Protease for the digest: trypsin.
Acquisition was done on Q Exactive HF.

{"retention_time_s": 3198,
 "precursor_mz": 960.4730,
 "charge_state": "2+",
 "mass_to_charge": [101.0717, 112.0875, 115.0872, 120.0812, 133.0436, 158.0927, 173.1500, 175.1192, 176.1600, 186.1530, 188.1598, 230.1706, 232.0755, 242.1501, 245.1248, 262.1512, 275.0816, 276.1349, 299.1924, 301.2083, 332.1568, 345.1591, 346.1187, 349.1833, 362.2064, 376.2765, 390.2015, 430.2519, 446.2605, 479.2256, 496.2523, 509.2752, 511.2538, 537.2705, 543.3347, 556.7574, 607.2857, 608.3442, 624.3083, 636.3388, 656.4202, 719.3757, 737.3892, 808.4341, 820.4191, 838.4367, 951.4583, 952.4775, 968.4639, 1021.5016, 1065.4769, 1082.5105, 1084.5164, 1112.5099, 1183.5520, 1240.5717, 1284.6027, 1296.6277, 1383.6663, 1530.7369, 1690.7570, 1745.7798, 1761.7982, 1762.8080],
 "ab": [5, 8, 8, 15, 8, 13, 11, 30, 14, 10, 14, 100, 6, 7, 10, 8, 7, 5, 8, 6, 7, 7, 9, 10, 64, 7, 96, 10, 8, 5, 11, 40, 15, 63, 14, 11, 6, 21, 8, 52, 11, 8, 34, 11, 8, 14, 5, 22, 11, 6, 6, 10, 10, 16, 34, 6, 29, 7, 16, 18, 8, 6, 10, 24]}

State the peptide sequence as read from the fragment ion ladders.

Precursor (2+) at m/z 960.4730: neutral mass 1918.931 Da.

y-ion ladder, read starting at the C-terminus, from H2O plus a proton (19.018):
y1 175.1192: +156.1014 = R
y2 262.1512: +87.0320 = S
y3 349.1833: +87.0321 = S
y4 496.2523: +147.0690 = F
y5 624.3083: +128.0560 = Q
y7 808.4341: +184.1258 = tentatively A + L/I, order unknown
y8 968.4639: +160.0298 = C(+57.02)
y9 1082.5105: +114.0466 = N
y11 1284.6027: +202.0922 = tentatively A + M, or T + T, order unknown
y12 1383.6663: +99.0636 = V
y13 1530.7369: +147.0706 = F
End of the y ladder to MH+: 389.20 = C(+57.02) with the terminal +229.16

From a start of one proton (1.007), the b ions read from the N-terminal end:
b1 390.2015: +389.1942 = C(+57.02) with the terminal +229.16
b2 537.2705: +147.0690 = F
b3 636.3388: +99.0683 = V
b4 737.3892: +101.0504 = T
b5 838.4367: +101.0475 = T
b6 952.4775: +114.0408 = N
b7 1112.5099: +160.0324 = C(+57.02)
b8 1183.5520: +71.0421 = A
b9 1296.6277: +113.0757 = L/I

Match: (tmt)-C(cam)FVTTNC(cam)ALQFSSR, calculated mass 1918.923 Da. The masses do not tell L from I, so that choice is not read from the ladders.

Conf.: 0.99
Labelled peaks: 101.0717: imm Q, 112.0875: imm R-17, 120.0812: imm F, 133.0436: imm C(cam), 158.0927: y1-17, 175.1192: y1, 230.1706: whole tag, 232.0755: int C(cam)A, 242.1501: int LQ, 245.1248: y2-17, 262.1512: y2, 275.0816: int NC(cam), 276.1349: int QF, 332.1568: y3-17, 345.1591: int C(cam)AL, 346.1187: int NC(cam)A, 349.1833: y3, 362.2064: a1, 390.2015: b1, 479.2256: y4-17, 496.2523: y4, 509.2752: a2, 537.2705: b2, 607.2857: y5-17, 608.3442: a3, 624.3083: y5, 636.3388: b3, 719.3757: b4-18, 737.3892: b4, 808.4341: y7, 820.4191: b5-18, 838.4367: b5, 951.4583: precursor-18^2+, 952.4775: b6, 968.4639: y8, 1065.4769: y9-17, 1082.5105: y9, 1084.5164: a7, 1112.5099: b7, 1183.5520: b8, 1284.6027: y11, 1296.6277: b9, 1383.6663: y12, 1530.7369: y13